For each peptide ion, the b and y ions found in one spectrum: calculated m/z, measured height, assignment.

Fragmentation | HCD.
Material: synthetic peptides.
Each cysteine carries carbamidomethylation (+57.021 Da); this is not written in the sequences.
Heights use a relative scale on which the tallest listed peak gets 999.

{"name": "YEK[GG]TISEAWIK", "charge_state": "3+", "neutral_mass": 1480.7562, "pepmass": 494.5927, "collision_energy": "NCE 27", "peaks": [[733.388,999,"y6"],[517.313,330,"y4"],[646.356,270,"y5"],[636.299,190,"b4"],[293.113,170,"b2"],[595.332,110,"y9 2+"],[260.197,100,"y2"],[446.276,100,"y3"],[147.113,80,"y1"],[367.198,80,"y6 2+"],[846.472,80,"y7"],[535.251,50,"b3"],[749.383,50,"b5"],[323.682,30,"y5 2+"],[418.711,30,"b6 2+"],[947.520,30,"y8"],[318.653,20,"b4 2+"],[375.195,20,"b5 2+"],[423.740,10,"y7 2+"],[836.415,10,"b6"],[1036.495,10,"b8"]]}

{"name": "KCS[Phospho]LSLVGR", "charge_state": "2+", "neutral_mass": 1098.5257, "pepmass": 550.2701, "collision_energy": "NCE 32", "peaks": [[644.409,999,"y6"],[531.325,688,"y5"],[289.133,500,"b2"],[232.140,366,"y2"],[331.209,322,"y3"],[175.119,233,"y1"],[811.407,233,"y7"],[444.293,222,"y4"],[971.438,133,"y8"],[486.223,67,"y8 2+"],[769.331,44,"b6"]]}

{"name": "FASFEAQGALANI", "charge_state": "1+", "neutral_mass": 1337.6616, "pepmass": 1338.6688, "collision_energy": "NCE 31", "peaks": [[838.373,999,"b8"],[582.256,699,"b5"],[781.352,500,"b7"],[653.293,480,"b6"],[306.145,450,"b3"],[1022.494,430,"b10"],[219.113,260,"b2"]]}

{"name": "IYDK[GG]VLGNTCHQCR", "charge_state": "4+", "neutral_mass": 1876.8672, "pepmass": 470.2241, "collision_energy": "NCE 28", "peaks": [[516.709,999,"y8 2+"],[573.251,879,"y9 2+"],[622.785,250,"y10 2+"],[588.935,230,"y13 3+"],[733.388,170,"b5"],[600.267,150,"y4"],[488.198,130,"y7 2+"],[431.176,110,"y6 2+"],[277.155,100,"b2"],[463.208,100,"y3"],[760.298,90,"y5"],[534.581,80,"y12 3+"],[634.320,70,"b4"],[335.150,60,"y2"],[861.345,60,"y6"],[496.238,50,"y11 3+"],[743.854,50,"y11 2+"],[801.367,50,"y12 2+"],[175.119,40,"y1"],[380.652,40,"y5 2+"],[382.503,40,"y9 3+"],[392.182,40,"b3"],[300.637,30,"y4 2+"],[1032.410,30,"y8"],[317.663,20,"b4 2+"],[367.198,20,"b5 2+"],[639.811,10,"b10 2+"]]}

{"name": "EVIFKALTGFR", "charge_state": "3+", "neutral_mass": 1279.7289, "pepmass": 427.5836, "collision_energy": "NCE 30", "peaks": [[664.378,999,"y6"],[480.257,929,"y4"],[379.209,519,"y3"],[470.274,509,"y8 2+"],[396.740,470,"y7 2+"],[593.341,430,"y5"],[792.473,350,"y7"],[526.816,180,"y9 2+"],[175.119,120,"y1"],[229.118,100,"b2"],[322.187,90,"y2"],[939.541,60,"y8"],[240.632,40,"y4 2+"],[576.350,40,"y10 2+"]]}

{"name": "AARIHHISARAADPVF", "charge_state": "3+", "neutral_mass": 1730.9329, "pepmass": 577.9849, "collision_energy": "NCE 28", "peaks": [[685.874,999,"b13 2+"],[686.385,649,"b6"],[783.934,649,"b15 2+"],[734.400,549,"b14 2+"],[166.086,350,"y1"],[343.696,170,"b6 2+"],[549.326,130,"b5"],[400.238,120,"b7 2+"],[933.479,100,"y9"],[362.207,40,"y3"],[628.360,40,"b12 2+"],[1046.563,40,"y10"],[592.315,30,"y11 2+"],[265.155,20,"y2"],[775.410,20,"y7"],[443.754,10,"b8 2+"],[957.538,10,"b9"]]}

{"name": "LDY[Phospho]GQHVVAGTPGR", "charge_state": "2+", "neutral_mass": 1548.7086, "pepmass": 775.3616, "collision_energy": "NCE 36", "peaks": [[657.368,999,"y7"],[558.299,739,"y6"],[756.436,539,"y8"],[794.287,410,"b6"],[329.193,370,"y3"],[487.262,350,"y5"],[175.119,240,"y1"],[661.306,150,"y12 2+"],[472.148,140,"b3"],[447.251,130,"y9 2+"],[992.424,120,"b8"],[657.228,110,"b5"],[1078.575,110,"y11"],[229.118,90,"b2"],[529.169,80,"b4"],[430.241,40,"y4"],[718.820,40,"y13 2+"],[1021.554,30,"y10"],[1063.461,30,"b9"],[1120.482,30,"b10"]]}

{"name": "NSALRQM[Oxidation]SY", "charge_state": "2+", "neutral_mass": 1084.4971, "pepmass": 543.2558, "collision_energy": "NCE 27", "peaks": [[884.429,999,"y7"],[813.392,879,"y6"],[202.082,789,"b2"],[700.308,619,"y5"],[269.113,549,"y2"],[273.119,500,"b3"],[817.398,430,"b7"],[182.081,310,"y1"],[542.305,220,"b5"],[486.234,160,"y8 2+"],[904.431,150,"b8"],[971.461,150,"y8"],[452.719,140,"b8 2+"],[670.363,140,"b6"],[409.203,130,"b7 2+"],[442.718,110,"y7 2+"],[386.203,90,"b4"],[416.149,80,"y3"],[544.207,60,"y4"],[335.685,40,"b6 2+"],[407.200,10,"y6 2+"]]}

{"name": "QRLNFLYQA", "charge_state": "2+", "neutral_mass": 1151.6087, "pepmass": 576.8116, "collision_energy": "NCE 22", "peaks": [[772.446,999,"b6"],[935.510,909,"b7"],[218.114,430,"y2"],[532.288,410,"b8 2+"],[468.259,330,"b7 2+"],[381.177,260,"y3"],[659.362,220,"b5"],[386.727,180,"b6 2+"],[512.294,70,"b4"],[494.261,40,"y4"],[330.185,30,"b5 2+"],[285.167,20,"b2"],[398.251,20,"b3"],[641.329,20,"y5"],[868.456,10,"y7"]]}

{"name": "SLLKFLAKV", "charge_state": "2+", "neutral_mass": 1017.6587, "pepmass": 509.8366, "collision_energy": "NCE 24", "peaks": [[773.492,999,"b7"],[201.123,619,"b2"],[818.550,549,"y7"],[409.779,420,"y7 2+"],[702.455,420,"b6"],[451.297,380,"b8 2+"],[705.466,330,"y6"],[577.371,300,"y5"],[246.181,270,"y2"],[314.207,180,"b3"],[901.587,130,"b8"],[317.218,120,"y3"],[589.371,120,"b5"],[118.086,90,"y1"],[430.302,60,"y4"],[442.302,60,"b4"],[466.321,50,"y8 2+"],[353.237,30,"y6 2+"]]}

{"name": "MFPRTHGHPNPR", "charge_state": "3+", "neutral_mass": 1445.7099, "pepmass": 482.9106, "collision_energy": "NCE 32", "peaks": [[584.808,999,"y10 2+"],[483.267,739,"y4"],[658.342,290,"y11 2+"],[827.398,110,"b7"],[242.137,70,"y4 2+"],[272.172,60,"y2"],[482.732,60,"b8 2+"],[279.116,50,"b2"],[310.667,40,"y5 2+"],[677.348,40,"y6"],[770.377,40,"b6"],[175.119,30,"y1"],[386.215,30,"y3"],[536.281,30,"y9 2+"],[620.326,30,"y5"],[964.457,30,"b8"],[339.178,20,"y6 2+"],[588.280,20,"b10 2+"],[915.454,20,"y8"]]}